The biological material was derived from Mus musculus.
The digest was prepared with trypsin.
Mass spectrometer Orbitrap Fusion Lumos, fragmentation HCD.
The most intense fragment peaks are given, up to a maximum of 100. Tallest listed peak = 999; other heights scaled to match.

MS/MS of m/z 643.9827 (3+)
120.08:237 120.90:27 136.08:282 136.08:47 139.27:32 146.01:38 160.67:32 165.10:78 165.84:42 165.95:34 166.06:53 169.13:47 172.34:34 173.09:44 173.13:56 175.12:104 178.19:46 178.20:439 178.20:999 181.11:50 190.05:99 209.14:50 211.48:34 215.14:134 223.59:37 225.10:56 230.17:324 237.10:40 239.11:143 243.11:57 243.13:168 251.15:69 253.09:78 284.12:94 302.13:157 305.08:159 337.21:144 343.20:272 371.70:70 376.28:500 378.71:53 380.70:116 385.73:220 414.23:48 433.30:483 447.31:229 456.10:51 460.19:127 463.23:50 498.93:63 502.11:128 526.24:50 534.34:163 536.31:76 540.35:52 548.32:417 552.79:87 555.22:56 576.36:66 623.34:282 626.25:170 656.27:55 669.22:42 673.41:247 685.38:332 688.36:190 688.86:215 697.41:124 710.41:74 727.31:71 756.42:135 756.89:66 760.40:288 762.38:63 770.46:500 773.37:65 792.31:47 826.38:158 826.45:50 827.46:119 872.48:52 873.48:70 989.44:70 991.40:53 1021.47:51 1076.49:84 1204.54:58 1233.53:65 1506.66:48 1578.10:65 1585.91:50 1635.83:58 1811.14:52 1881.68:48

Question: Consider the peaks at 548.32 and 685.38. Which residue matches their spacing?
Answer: The two peaks differ by 137.06; this matches histidine (H), residue mass 137.06.

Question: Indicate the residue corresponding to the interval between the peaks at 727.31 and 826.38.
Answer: The gap equals 99.07 and corresponds to valine (V), which has a residue mass of 99.07.

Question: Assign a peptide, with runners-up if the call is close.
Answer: (ac)-M(ox)DLHTAVYNAAHDGK(tmt) (prob. 99%)

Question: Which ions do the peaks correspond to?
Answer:
- Imm-Y, 136.08
- b1, 190.05
- whole tag, 230.17
- b2, 305.08
- y4++, 343.20
- y1, 376.28
- y5++, 378.71
- y6++, 414.23
- y2, 433.30
- y3, 548.32
- y8++, 552.79
- b4, 555.22
- b5, 656.27
- y4, 685.38
- y11++, 688.36
- y11++ isotope, 688.86
- b6, 727.31
- y5, 756.42
- y12++, 756.89
- b7-CH4SO, 762.38
- b7, 826.38
- y6, 827.46
- b8, 989.44

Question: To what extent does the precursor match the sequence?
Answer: The calculated m/z is 643.9824, so the error is +0.5 ppm.

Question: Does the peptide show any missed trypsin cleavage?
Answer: No, none.

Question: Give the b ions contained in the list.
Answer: b1, b2, b4, b5, b6, b7 and b8.